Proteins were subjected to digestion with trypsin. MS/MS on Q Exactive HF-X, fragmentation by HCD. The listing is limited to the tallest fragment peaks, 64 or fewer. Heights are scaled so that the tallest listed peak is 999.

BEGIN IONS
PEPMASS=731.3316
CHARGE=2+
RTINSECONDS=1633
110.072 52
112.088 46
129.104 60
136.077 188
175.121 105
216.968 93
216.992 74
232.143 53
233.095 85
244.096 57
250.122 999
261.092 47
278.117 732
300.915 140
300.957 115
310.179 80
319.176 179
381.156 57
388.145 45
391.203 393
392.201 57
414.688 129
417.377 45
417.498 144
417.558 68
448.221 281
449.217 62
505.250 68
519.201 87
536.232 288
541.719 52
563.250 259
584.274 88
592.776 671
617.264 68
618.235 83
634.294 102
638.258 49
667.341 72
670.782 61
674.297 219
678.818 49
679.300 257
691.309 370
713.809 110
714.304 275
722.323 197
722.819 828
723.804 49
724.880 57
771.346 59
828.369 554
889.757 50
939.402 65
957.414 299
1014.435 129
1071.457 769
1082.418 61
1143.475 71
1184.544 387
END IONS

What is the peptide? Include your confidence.
NYLNEHQDESGR - secure

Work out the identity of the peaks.
m/z 110.072: imm H
m/z 112.088: imm R-NH3
m/z 136.077: imm Y
m/z 175.121: y1
m/z 232.143: y2
m/z 244.096: int. NE
m/z 250.122: a2
m/z 261.092: b2-NH3
m/z 278.117: b2
m/z 319.176: y3
m/z 381.156: int. NEH
m/z 391.203: b3
m/z 414.688: y7++
m/z 448.221: y4
m/z 505.250: b4
m/z 536.232: y9++
m/z 563.250: y5
m/z 592.776: y10++
m/z 617.264: b5-NH3
m/z 634.294: b5
m/z 691.309: y6
m/z 722.323: prec-H2O++
m/z 722.819: prec-NH3++
m/z 771.346: b6
m/z 828.369: y7
m/z 939.402: y8-H2O
m/z 957.414: y8
m/z 1014.435: b8
m/z 1071.457: y9
m/z 1143.475: b9
m/z 1184.544: y10

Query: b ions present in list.
b2, b3, b4, b5, b6, b8 and b9.

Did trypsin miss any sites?
The peptide contains none.